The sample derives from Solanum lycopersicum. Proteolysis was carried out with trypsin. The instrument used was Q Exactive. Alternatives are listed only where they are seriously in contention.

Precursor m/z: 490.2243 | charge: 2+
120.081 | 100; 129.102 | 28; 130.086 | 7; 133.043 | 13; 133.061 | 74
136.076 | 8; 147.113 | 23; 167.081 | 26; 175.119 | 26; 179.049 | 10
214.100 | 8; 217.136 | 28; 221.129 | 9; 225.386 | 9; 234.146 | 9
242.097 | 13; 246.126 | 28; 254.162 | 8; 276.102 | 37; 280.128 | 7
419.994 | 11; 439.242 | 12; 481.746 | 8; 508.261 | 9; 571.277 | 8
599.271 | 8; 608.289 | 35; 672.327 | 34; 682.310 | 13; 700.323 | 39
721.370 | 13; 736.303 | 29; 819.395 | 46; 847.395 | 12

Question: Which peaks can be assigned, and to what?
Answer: 133.061 is y1 | 280.128 is y2 | 254.162 is b2 | 439.242 is b4 | 599.271 is b5 | 700.323 is b6 | 847.395 is b7 | 682.310 is b6-H2O | 571.277 is a5 | 672.327 is a6 | 819.395 is a7 | 120.081 is imm F | 133.043 is imm C(cam)

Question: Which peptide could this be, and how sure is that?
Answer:
1. RPNAC[Carbamidomethyl]TFN	0.98

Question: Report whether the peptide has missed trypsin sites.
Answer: None were missed.